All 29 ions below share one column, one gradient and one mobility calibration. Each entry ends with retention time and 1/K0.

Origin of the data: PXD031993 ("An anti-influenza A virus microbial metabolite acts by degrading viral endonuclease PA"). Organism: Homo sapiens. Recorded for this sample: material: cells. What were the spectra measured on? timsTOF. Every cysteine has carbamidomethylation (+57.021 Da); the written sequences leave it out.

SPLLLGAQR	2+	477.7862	34.1	0.829
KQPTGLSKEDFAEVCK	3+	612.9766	22.7	0.900
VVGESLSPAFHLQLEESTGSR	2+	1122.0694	56.2	1.262
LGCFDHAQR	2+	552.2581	11.0	0.890
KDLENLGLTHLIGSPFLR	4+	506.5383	69.9	0.846
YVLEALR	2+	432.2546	38.9	0.798
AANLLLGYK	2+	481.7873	43.1	0.815
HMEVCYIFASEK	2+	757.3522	44.2	1.044
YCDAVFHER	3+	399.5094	17.8	0.767
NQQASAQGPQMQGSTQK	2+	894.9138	8.0	1.095
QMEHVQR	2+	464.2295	6.9	0.825
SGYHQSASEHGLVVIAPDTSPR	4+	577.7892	30.7	0.893
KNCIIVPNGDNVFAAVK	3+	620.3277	54.8	0.897
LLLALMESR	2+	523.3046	62.7	0.887
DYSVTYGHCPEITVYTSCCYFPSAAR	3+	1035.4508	62.1	1.057
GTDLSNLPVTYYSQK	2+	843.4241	49.2	1.077
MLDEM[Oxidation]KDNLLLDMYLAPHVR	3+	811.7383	73.6	1.064
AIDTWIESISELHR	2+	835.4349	70.4	1.114
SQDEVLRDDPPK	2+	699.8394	13.4	0.986
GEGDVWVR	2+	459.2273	25.4	0.823
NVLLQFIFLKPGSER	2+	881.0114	79.6	1.162
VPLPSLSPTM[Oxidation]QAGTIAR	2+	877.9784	51.4	1.103
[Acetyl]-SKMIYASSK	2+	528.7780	16.9	0.889
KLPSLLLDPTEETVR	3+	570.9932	57.3	0.847
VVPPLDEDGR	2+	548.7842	25.5	0.877
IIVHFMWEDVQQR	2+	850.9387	60.0	1.123
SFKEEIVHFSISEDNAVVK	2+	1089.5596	52.0	1.282
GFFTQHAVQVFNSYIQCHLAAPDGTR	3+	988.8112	76.0	1.167
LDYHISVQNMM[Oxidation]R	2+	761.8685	36.5	1.035